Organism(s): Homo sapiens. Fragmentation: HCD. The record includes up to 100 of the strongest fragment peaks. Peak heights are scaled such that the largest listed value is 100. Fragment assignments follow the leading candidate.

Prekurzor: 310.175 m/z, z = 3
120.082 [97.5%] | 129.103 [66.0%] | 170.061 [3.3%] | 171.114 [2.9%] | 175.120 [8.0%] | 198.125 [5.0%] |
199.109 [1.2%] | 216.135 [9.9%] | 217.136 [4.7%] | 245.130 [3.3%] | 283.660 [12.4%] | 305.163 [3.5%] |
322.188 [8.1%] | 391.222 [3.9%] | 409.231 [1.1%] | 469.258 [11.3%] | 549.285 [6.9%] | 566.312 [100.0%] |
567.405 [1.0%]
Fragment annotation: 175.120 is y1 | 322.188 is y2 | 469.258 is y3 | 566.312 is y4 | 283.660 is y4++ | 391.222 is y6++ | 305.163 is y2-NH3 | 549.285 is y4-NH3 | 198.125 is int SK-H2O | 216.135 is int SK | 217.136 is int PF-CO | 245.130 is int PF | 120.082 is imm(F)
Proposed sequence: FSKPFFR (firm)
Monoisotopic mass: 927.4967 Da | Intensity explained: 78% | Backbone bonds with an ion: 5 of 6 | Source protein: Chondroitin sulfate synthase 3 (CHSY3, Q70JA7) | Protein positions: 567-573 | Taxon: Homo sapiens